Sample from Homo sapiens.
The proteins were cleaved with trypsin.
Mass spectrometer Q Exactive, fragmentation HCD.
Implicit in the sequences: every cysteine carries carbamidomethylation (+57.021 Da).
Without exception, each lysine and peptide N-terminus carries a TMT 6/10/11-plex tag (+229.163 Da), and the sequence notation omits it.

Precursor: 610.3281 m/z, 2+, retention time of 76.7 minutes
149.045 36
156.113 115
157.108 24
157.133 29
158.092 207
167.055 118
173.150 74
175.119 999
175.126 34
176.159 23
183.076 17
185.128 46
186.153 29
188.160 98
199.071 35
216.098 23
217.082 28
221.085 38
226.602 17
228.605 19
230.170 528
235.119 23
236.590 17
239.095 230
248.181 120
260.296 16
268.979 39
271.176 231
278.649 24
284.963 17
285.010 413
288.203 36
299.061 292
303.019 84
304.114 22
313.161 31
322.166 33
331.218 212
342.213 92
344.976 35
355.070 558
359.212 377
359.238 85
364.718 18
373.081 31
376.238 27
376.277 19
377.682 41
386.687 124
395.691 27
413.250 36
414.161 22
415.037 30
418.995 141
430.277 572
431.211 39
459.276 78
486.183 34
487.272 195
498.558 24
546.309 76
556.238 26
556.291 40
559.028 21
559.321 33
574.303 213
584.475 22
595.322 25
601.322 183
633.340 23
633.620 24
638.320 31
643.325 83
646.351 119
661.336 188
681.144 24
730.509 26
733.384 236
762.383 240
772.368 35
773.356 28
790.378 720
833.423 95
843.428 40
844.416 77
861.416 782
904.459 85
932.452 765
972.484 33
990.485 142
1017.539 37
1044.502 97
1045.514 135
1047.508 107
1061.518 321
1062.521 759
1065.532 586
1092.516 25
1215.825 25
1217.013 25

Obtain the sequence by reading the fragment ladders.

Precursor m/z 610.3281, charge 2+, neutral mass 1218.642 Da.

y series | from C-terminus | start H2O + H+ (19.018):
y1 175.119: +156.101 = R
y2 288.203: +113.084 = L/I
y3 359.238: +71.035 = A
y4 430.277: +71.039 = A
y5 559.321: +129.044 = E
y6 646.351: +87.030 = S
y7 733.384: +87.033 = S
From the end of the y ladder to the whole peptide (MH+): 486.26 = possibly A + W, or C(+57.02) + P, or E + Q, after taking off the terminal +229.16

b ladder from the N-terminus, baseline proton = 1.007:
b1 359.212: +358.205 = E with the terminal +229.16
b2 487.272: +128.060 = Q
b3 574.303: +87.031 = S
b4 661.336: +87.033 = S
b5 790.378: +129.042 = E
b6 861.416: +71.038 = A
b7 932.452: +71.036 = A
MH+ - H2O - last b ion: 269.19 = possibly L/I + R

The assignment is EQSSEAALR, and calculation gives its mass as 1218.641 Da. The masses do not tell L from I, so that choice is not read from the ladders.

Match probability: 0.99
Matched peaks: 175.119 (y1) | 861.416 (b6) | 932.452 (b7) | 790.378 (b5) | 430.277 (y4) | 230.170 (whole tag) | 359.212 (b1) | 762.383 (a5) | 733.384 (y7) | 271.176 (y2-NH3) | 574.303 (b3) | 331.218 (a1) | 158.092 (y1-NH3) | 487.272 (b2) | 661.336 (b4) | 601.322 (p-H2O++) | 646.351 (y6) | 833.423 (a6) | 342.213 (y3-NH3) | 359.238 (y3) | 904.459 (a7) | 643.325 (b4-H2O) | 459.276 (a2) | 844.416 (y8-NH3) | 546.309 (a3) | 185.128 (AL internal) | 843.428 (y8-H2O) | 556.291 (b3-H2O) | 288.203 (y2) | 413.250 (y4-NH3) | 772.368 (b5-H2O) | 199.071 (SE-H2O internal) | 559.321 (y5) | 157.133 (AL-CO internal) | 217.082 (SE internal) | 773.356 (b5-NH3) | 157.108 (y1-H2O) | 633.340 (a4) | 216.098 (QS internal) | 304.114 (SSE internal)